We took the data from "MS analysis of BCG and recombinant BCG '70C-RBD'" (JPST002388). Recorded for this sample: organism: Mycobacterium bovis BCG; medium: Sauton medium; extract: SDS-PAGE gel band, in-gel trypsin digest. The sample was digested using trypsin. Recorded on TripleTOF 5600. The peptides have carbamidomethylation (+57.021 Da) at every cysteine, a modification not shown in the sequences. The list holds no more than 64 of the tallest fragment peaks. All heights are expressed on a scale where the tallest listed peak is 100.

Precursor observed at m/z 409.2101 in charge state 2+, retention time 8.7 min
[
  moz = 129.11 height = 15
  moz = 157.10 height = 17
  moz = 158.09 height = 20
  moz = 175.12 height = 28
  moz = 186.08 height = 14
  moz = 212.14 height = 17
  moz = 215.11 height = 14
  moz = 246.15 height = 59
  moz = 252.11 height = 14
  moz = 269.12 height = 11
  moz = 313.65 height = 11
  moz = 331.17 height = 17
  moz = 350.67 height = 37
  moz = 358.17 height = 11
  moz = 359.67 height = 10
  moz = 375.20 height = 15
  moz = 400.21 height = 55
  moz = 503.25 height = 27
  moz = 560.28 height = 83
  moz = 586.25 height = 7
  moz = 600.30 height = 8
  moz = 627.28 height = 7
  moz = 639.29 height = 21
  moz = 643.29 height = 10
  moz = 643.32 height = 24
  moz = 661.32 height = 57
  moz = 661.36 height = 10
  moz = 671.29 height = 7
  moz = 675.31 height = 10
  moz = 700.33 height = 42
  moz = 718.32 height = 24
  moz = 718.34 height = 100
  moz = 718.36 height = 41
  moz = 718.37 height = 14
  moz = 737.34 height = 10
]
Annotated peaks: 718.34 [y7] | 560.28 [y5] | 246.15 [y2] | 661.32 [y6] | 400.21 [p-H2O²⁺] | 700.33 [y7-H2O] | 350.67 [y7-H2O²⁺] | 175.12 [y1] | 503.25 [y4] | 643.32 [y6-H2O] | 158.09 [y1-NH3] | 157.10 [b2] | 331.17 [y6²⁺] | 375.20 [y3] | 186.08 [int GQ] | 358.17 [y3-NH3] | 359.67 [y7²⁺] | 643.29 [b7]
Putative peptide: VGTGQEAR
Conf.: 0.99
Alternative assignments: n/a
Formula: C32H56N12O13
Bonds covered: 7 of 7
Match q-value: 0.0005